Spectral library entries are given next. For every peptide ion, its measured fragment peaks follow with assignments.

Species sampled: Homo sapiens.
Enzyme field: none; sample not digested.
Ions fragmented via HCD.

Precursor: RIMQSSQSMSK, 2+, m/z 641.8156
114.091, 12
129.102, 46 y1-H2O+
130.086, 20 y1-NH3+
140.959, 23
146.550, 7
147.113, 41 y1+
157.109, 7
169.047, 11
178.260, 60
216.134, 23 y2-H2O+
234.145, 100 y2+
258.931, 7
334.171, 8
365.185, 24 y3+
367.208, 7
401.234, 10 b3+
407.205, 14 b7-H2O++
450.721, 19 b8-H2O++
451.215, 8 b8-NH3++
452.217, 27 y4+
459.725, 18 b8++
511.248, 8
514.735, 8
519.753, 15
523.752, 19
524.248, 11
529.290, 18 b4+
533.785, 7
544.770, 7
545.282, 10
565.291, 23
574.301, 50
592.765, 13
596.306, 16
610.754, 7
613.330, 12
616.324, 12 b5+
619.247, 9
619.742, 14
623.812, 7
624.302, 16
627.317, 7
632.815, 55 precursor-H2O++
633.307, 81 precursor-NH3++
685.343, 10 b6-H2O+
703.358, 25 b6+
754.340, 11 y7+
802.427, 12
803.420, 18 a7+
831.414, 51 b7+
875.896, 8
890.453, 23 a8+
900.423, 28
918.447, 97 b8+
1021.490, 58 a9+
1022.806, 7
1049.488, 90 b9+
1108.522, 25 y10-H2O+
1126.528, 9 y10+
1127.509, 7
1136.522, 53 b10+
1150.724, 7
1153.548, 8
1154.523, 20
ID confidence: 99%

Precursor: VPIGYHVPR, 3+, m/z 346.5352
110.071, 34 imm H
120.081, 43
129.102, 93
131.081, 12
132.102, 14
136.076, 22 imm Y
143.118, 18
169.133, 11 a2+
171.113, 8
175.119, 39 y1+
176.107, 8
178.256, 7
183.150, 74
187.144, 20
193.097, 12
197.129, 26 b2+
211.144, 12
219.150, 15
226.155, 49
229.129, 7
237.135, 8
244.165, 18
253.164, 7
254.125, 26
254.653, 52 y4++
255.151, 18
260.197, 12
268.166, 18 int PIG
270.651, 15
271.152, 38
272.173, 74 y2+
276.173, 9
284.648, 11
327.724, 40
329.224, 9
336.184, 13 y5++
357.250, 29
358.152, 29 int GYH
364.696, 34 y6++
371.240, 45 y3+
376.251, 25
384.236, 7
401.263, 10
403.234, 10
408.264, 8
421.238, 23 y7++
446.273, 30
457.214, 13
469.766, 7 y8++
471.237, 7 int IGYH
508.300, 38 y4+
512.328, 13
540.292, 7
544.357, 18
545.340, 7
568.291, 11 int PIGYH
569.358, 20
654.444, 43
657.440, 12
661.401, 7
671.364, 13 y5+
682.438, 19
728.383, 100 y6+
841.467, 32 y7+
ID confidence: 99%

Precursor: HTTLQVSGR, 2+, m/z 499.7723
110.072, 100 imm H
113.123, 3
119.937, 3
120.136, 3
127.086, 8
129.102, 15
143.118, 19
156.031, 4
166.098, 13
171.113, 23
175.120, 8 y1+
178.260, 33
180.734, 7
181.060, 14
187.108, 15 int VS
195.088, 23
203.103, 9 int TT
211.119, 8 a2+
214.968, 4
216.465, 4
225.098, 8
226.990, 7
239.114, 42 b2+
302.146, 8 y3-NH3+
306.422, 7
328.569, 7
356.709, 41
418.241, 8 y4+
460.243, 9
461.950, 42
469.252, 11
481.762, 11
482.256, 11
486.213, 15
490.766, 87 precursor-H2O++
521.698, 8
531.900, 12
546.301, 10 y5+
565.189, 7
567.317, 21
634.377, 25
659.382, 20 y6+
660.370, 8
698.350, 8
706.400, 23
712.411, 48
743.197, 10
760.431, 89 y7+
774.416, 8
797.425, 15
821.807, 8
827.447, 11
861.481, 77 y8+
871.452, 36
872.470, 11
ID confidence: 98%

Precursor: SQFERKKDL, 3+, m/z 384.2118
120.081, 34 imm F
129.102, 84
132.102, 18 y1+
164.034, 7
178.263, 19
181.062, 22
184.074, 19
201.124, 14
216.098, 34 b2+
231.113, 12
247.129, 15 y2+
249.124, 10
284.177, 25
330.217, 11 y5++
336.206, 10
345.206, 19
345.712, 10
351.191, 8
351.557, 11
366.532, 13
366.865, 16
391.727, 8
392.215, 26
394.215, 12
394.734, 9 y6++
395.238, 9 y6++ isotope
400.234, 13
400.725, 37
402.722, 36
411.727, 61
426.232, 8
445.267, 16
449.234, 11
449.732, 13
451.256, 8
457.739, 46
458.238, 57
459.255, 14
466.756, 11
467.243, 45
468.269, 100 y7++
492.755, 8
493.253, 14
500.781, 10
514.777, 10
515.281, 14
519.276, 9
523.294, 18 y8-H2O++
523.786, 54 y8-NH3++
532.302, 9 y8++
542.338, 9 int ERKK
546.331, 9
561.312, 15 int FERK
657.364, 9
659.421, 9 y5+
672.344, 25
675.364, 8
689.404, 29
788.462, 12 y6+
800.445, 19
804.431, 9
822.450, 29
823.436, 9
933.473, 10
ID confidence: 99%

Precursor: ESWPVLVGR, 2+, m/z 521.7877
120.081, 5
136.076, 20
159.092, 63 imm W
169.134, 9 int PV-CO
170.060, 5
175.119, 3 y1+
178.269, 5
187.087, 7
187.108, 9
195.113, 3
197.129, 8 int PV
199.072, 5 b2-H2O+
217.082, 5 b2+
221.128, 3
227.066, 3
227.175, 4
232.140, 7 y2+
233.129, 5
245.077, 8
248.154, 3
270.165, 3
278.115, 7
295.130, 5
298.201, 5
299.062, 3
300.061, 3
301.060, 4
303.686, 4
310.213, 4 int PVL
316.694, 10
320.711, 20 y6++
329.703, 13
331.209, 7 y3+
342.710, 5
351.717, 10
357.153, 4
359.221, 4
372.229, 15
381.228, 5
385.152, 8 b3-H2O+
394.243, 13
405.238, 6 y7-NH3++
413.750, 3 y7++
444.293, 23 y4+
459.152, 3
479.295, 4
482.204, 3 b4-H2O+
490.974, 8
491.311, 5
512.309, 6
515.340, 9
515.669, 6
515.998, 8
543.362, 14 y5+
595.396, 9
596.392, 3
640.414, 100 y6+
702.412, 4
787.478, 10
826.494, 8 y7+
827.487, 11
855.507, 4
872.528, 9
957.589, 3
ID confidence: 99%